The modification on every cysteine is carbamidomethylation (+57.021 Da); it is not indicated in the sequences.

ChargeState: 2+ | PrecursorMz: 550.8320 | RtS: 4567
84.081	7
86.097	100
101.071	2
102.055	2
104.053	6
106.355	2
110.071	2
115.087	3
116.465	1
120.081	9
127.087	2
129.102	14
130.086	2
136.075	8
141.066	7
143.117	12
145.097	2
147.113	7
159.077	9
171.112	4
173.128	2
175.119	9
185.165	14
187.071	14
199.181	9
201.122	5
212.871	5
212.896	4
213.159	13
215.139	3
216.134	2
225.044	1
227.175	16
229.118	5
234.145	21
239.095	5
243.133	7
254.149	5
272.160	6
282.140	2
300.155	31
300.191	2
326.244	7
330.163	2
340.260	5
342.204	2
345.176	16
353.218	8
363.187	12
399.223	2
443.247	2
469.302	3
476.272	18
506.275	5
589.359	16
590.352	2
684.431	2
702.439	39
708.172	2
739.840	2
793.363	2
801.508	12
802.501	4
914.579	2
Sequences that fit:
#1 ADLVLLLESK [near certain]
Monoisotopic mass: 1099.6489 Da
Intensity explained: 77%
Bonds covered: 8 of 9
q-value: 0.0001
Source protein: SAM-dependent MTase RsmB/NOP-type domain-containing protein (DPMN_169396, A0A9D4IC68)
Protein positions: 624-633
Protein's organism: Dreissena polymorpha
Neutral mass: 1099.649 Da
Order not shown by the fragments: A1-D2
Peak annotations:
  86.097 imm L/I
  702.439 y6
  300.155 b3
  234.145 y2
  476.272 y4
  345.176 y3-H2O
  589.359 y5
  227.175 int. LL
  185.165 int. LV-CO
  187.071 b2
  129.102 y1-H2O
  213.159 int. LV
  801.508 y7
  363.187 y3
  199.181 int. LL-CO
  159.077 a2
  326.244 int. LVL
  84.081 imm K-NH3
  147.113 y1
  243.133 int. LE
  272.160 a3
  229.118 int. DL
  201.122 int. DL-CO
  340.260 int. LLL
  469.302 int. LLLE
  215.139 int. LE-CO
  130.086 y1-NH3
  399.223 b4
  216.134 y2-H2O
  102.055 imm E
  684.431 y6-H2O
  443.247 int. LLES
  330.163 int. LES

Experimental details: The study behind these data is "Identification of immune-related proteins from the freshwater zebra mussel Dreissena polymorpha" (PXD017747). The biological material was derived from Dreissena polymorpha. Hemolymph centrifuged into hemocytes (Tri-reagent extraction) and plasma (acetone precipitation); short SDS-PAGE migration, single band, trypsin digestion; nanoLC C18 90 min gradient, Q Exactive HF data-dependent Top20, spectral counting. Digestion protease: trypsin. Mass spectrometer: Q Exactive HF.